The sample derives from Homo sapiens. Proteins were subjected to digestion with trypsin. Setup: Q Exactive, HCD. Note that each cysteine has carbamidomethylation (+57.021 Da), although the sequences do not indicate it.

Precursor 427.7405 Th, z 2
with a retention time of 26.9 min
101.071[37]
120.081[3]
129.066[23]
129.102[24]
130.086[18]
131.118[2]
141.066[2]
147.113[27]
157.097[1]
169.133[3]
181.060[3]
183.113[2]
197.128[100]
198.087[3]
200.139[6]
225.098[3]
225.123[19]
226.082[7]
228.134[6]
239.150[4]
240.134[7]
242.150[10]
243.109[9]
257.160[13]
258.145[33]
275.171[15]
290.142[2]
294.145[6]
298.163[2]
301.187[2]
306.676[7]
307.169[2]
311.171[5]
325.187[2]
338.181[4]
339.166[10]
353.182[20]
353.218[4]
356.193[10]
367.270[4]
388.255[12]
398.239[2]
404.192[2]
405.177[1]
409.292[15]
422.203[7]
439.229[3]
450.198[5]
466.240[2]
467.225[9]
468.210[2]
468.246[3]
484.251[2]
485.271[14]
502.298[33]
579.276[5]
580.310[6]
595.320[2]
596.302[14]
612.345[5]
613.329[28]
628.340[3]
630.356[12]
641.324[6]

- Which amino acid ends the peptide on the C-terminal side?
  The residue is lysine (K).

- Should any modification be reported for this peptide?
  Affirmative: cyclisation to pyroglutamate on the N-terminus.

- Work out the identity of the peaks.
  147.113,y1 +K
275.171,y2 +Q
388.255,y3 +L
502.298,y4 +N
630.356,y5 +Q
225.123,b2 +[-17.0265]-QI
353.182,b3 +Q
467.225,b4 +N
580.310,b5 +L
129.102,y1-H2O
130.086,y1-NH3
257.160,y2-H2O
258.145,y2-NH3
485.271,y4-NH3
613.329,y5-NH3
307.169,y5-NH3(2+)
450.198,b4-NH3
197.128,a2
325.187,a3
439.229,a4
200.139,int(NL-CO)
228.134,int(NL)
242.150,int(IQ)
243.109,int(QN)
356.193,int(IQN)
484.251,int(QNLQ)
101.071,immonium Q

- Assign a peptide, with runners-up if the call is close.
  [-17.0265]-QIQNLQK
Estimated probability: 0.99